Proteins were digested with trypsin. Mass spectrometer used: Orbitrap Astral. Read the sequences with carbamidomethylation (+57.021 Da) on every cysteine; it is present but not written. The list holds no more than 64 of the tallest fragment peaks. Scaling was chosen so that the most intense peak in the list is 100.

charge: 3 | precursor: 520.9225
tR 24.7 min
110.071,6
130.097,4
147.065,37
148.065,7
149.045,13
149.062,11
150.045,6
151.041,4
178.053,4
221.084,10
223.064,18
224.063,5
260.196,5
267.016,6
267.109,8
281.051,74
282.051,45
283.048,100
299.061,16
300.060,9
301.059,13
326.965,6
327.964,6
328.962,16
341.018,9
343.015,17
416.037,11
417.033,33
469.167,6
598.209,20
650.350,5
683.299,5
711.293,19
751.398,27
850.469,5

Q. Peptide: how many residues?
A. It has 13 residues.

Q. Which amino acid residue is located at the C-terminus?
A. Lysine, written K.

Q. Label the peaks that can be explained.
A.
110.071	Imm-H
260.196	y_2
267.109	b_2
469.167	b_4
598.209	b_5
650.350	y_5
683.299	a_6
711.293	b_6
751.398	y_6
850.469	y_7

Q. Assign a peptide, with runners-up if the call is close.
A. HESDELVTNFELK (confident)

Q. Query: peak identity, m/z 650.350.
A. For m/z 650.350, the assignment is y_5: the last 5 residues (NFELK), charge 1+.

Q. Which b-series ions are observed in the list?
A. b2, b4, b5 and b6.

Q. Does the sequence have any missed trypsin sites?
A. No.